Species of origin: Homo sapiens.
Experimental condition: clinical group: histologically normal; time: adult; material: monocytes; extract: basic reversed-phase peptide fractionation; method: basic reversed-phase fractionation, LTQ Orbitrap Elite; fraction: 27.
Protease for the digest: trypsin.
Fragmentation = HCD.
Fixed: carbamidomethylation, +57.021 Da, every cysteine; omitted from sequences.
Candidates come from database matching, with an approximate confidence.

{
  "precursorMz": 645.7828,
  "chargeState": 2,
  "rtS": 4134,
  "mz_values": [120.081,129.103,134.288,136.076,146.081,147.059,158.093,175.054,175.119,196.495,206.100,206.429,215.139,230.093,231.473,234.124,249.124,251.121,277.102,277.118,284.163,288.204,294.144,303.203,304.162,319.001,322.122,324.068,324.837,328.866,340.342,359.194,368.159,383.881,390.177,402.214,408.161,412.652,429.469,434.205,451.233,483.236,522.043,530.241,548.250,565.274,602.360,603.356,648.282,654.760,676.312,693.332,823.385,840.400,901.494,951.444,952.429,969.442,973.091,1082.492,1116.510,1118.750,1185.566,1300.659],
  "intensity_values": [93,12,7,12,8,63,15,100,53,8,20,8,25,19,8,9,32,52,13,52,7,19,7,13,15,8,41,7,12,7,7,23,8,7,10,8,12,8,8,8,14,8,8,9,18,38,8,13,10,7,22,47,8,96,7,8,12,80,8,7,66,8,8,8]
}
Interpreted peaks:
- 175.119: y1
- 304.162: y2
- 451.233: y3
- 565.274: y4
- 693.332: y5
- 840.400: y6
- 969.442: y7
- 1116.510: y8
- 175.054: b1
- 322.122: b2
- 158.093: y1-17
- 434.205: y3-17
- 548.250: y4-17
- 676.312: y5-17
- 147.059: a1
- 249.124: internal FE-28
- 277.118: internal FE
- 390.177: internal FQN
- 120.081: immonium F
Peptide call: (carb)-MFEFQNFER
Estimated confidence: 99%
Competing matches: none close
Modifications: carbamylation on the N-terminus
Calculated mass: 1289.5499 Da
Precursor mass error: +0.9 ppm
Intensity explained: 63%
Backbone bonds with an ion: 8 of 8
Organism: Homo sapiens
Residues whose order the peaks leave open: none